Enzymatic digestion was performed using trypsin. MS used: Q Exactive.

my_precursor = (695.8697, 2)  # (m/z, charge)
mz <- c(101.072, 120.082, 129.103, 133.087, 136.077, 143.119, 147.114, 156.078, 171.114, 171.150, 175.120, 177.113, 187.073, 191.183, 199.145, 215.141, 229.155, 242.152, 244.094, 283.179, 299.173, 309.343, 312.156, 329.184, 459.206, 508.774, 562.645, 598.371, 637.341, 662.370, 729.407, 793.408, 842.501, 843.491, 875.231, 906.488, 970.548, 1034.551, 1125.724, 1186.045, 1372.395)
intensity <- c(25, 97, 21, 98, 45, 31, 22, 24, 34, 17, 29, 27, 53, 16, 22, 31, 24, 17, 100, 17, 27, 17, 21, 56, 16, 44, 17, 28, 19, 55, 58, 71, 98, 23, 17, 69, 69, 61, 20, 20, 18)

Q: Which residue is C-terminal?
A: That is arginine (R).

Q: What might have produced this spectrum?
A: GEGLQLMNLM(ox)LR
Chance of being right: 98%

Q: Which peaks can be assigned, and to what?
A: 244.094 [b3], 793.408 [y6], 906.488 [y7], 970.548 [y8-CH4SO], 1034.551 [y8], 729.407 [y6-CH4SO], 662.370 [y5], 187.073 [b2], 175.120 [y1], 598.371 [y5-CH4SO], 299.173 [int GLQ], 101.072 [imm Q]

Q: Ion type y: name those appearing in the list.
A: y1, y5, y6, y7 and y8.